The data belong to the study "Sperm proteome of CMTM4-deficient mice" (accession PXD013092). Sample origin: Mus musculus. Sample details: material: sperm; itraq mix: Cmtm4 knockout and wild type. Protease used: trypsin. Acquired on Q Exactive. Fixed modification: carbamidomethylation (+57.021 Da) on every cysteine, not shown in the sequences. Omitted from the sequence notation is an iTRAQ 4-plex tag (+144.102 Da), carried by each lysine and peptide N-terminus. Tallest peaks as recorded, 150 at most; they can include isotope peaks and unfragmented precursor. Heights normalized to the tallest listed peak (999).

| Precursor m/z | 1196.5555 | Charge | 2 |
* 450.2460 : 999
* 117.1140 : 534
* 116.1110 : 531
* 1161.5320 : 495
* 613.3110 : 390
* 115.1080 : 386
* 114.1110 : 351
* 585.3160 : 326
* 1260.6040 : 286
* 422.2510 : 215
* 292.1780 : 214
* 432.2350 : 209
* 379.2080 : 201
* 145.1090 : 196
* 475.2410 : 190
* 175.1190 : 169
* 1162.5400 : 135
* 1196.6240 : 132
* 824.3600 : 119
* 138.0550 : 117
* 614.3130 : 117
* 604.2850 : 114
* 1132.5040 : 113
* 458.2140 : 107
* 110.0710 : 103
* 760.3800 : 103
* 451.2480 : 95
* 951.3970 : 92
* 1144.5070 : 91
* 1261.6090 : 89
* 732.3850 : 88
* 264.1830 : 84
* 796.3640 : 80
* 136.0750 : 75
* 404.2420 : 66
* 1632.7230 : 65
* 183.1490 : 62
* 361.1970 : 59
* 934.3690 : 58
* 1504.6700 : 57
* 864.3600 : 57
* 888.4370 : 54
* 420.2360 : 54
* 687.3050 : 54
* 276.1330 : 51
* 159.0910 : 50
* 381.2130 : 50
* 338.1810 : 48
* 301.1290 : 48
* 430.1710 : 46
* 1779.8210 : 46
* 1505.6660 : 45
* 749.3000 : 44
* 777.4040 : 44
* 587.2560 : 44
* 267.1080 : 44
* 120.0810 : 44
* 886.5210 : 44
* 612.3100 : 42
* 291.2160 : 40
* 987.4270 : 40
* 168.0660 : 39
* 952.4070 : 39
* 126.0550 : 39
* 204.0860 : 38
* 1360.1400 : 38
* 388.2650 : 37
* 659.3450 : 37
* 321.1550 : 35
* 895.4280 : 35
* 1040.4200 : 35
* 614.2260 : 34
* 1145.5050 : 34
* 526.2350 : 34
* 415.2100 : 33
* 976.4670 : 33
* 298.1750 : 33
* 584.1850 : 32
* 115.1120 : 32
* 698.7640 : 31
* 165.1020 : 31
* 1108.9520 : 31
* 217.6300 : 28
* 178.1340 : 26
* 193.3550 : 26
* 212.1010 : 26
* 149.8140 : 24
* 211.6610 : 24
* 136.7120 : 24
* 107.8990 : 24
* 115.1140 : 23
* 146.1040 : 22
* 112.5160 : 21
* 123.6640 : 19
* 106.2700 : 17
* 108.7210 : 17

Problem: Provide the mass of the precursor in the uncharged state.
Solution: 2391.096 Da; that is (m/z − 1.00728) times 2.

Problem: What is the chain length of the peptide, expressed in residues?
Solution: Residue count: 18.

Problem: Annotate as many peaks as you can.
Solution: 175.1190 (y1+), 338.1810 (y2+), 475.2410 (y3+), 604.2850 (y4+), 864.3600 (y6+), 951.3970 (y7+), 1161.5320 (y9+), 1260.6040 (y10+), 1504.6700 (y12+), 1632.7230 (y13+), 1779.8210 (y14+), 292.1780 (b1+), 379.2080 (b2+), 450.2460 (b3+), 613.3110 (b4+), 760.3800 (b5+), 888.4370 (b6+), 1132.5040 (b8+), 321.1550 (y2-NH3+), 458.2140 (y3-NH3+), 587.2560 (y4-NH3+), 934.3690 (y7-NH3+), 1144.5070 (y9-NH3+), 361.1970 (b2-H2O+), 432.2350 (b3-H2O+), 264.1830 (a1+), 422.2510 (a3+), 585.3160 (a4+), 732.3850 (a5+), 267.1080 (int EH), 276.1330 (int FQ), 298.1750 (int PIS), 301.1290 (int HY), 430.1710 (int EHY), 687.3050 (int PISMEE), 110.0710 (imm(H)), 120.0810 (imm(F)), 136.0750 (imm(Y)), 145.1090 (intact tag), 114.1110 (reporter ion), 115.1080 (reporter ion), 115.1120 (reporter ion), 115.1140 (reporter ion), 116.1110 (reporter ion), 117.1140 (reporter ion), 451.2480 (b3+ 13C), 614.3130 (b4+ 13C), 952.4070 (y7+ 13C), 1145.5050 (y9-NH3+ 13C), 1162.5400 (y9+ 13C), 1261.6090 (y10+ 13C), 1505.6660 (y12+ 13C)

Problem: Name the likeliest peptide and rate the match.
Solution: FSAYFQEDVPISMEEHYR (secure)